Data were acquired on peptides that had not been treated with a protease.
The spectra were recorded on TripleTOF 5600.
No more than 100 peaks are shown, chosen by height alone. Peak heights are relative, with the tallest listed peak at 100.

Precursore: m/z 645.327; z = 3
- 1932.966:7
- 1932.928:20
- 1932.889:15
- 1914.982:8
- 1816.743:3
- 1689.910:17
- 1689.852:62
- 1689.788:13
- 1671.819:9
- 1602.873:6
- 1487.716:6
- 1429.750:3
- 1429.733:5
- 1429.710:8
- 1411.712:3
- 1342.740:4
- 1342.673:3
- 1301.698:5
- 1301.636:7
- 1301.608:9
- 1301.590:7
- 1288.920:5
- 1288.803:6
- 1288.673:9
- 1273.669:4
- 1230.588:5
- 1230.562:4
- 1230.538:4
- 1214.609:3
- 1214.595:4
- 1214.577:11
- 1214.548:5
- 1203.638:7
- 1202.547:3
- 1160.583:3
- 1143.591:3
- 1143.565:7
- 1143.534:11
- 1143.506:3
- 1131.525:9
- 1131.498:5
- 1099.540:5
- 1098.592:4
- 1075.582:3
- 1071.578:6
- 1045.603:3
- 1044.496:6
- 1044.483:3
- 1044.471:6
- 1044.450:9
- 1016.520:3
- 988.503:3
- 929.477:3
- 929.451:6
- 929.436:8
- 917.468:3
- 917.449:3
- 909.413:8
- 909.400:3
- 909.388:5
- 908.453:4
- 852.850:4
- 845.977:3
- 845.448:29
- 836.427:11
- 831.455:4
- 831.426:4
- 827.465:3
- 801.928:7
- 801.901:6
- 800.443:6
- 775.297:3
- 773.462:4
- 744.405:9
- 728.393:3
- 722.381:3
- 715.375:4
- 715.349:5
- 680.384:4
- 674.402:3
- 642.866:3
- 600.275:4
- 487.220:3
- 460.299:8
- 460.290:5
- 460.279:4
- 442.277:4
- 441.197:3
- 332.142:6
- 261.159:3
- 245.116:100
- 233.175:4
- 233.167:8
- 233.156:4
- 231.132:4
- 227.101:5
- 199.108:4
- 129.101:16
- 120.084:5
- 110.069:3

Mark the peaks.
120.084 [a1] | 227.101 [y2-H2O] | 233.167 [a2] | 245.116 [y2] | 261.159 [b2] | 332.142 [y3] | 442.277 [b4-H2O] | 460.290 [b4] | 642.866 [b12-H2O 2+] | 674.402 [b6] | 680.384 [b13 2+] | 744.405 [b14 2+] | 801.928 [b15 2+] | 836.427 [b16-H2O 2+] | 845.448 [b16 2+] | 1045.603 [b9] | 1098.592 [b10-H2O] | 1203.638 [b11] | 1342.740 [b13-NH3] | 1602.873 [b15] | 1671.819 [b16-H2O] | 1689.852 [b16]

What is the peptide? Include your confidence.
FLKAVDTNRASVGQDSPE 0.99

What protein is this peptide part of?
Plexin domain-containing protein 2 (PLXDC2, Q6UX71), residues 71 to 88.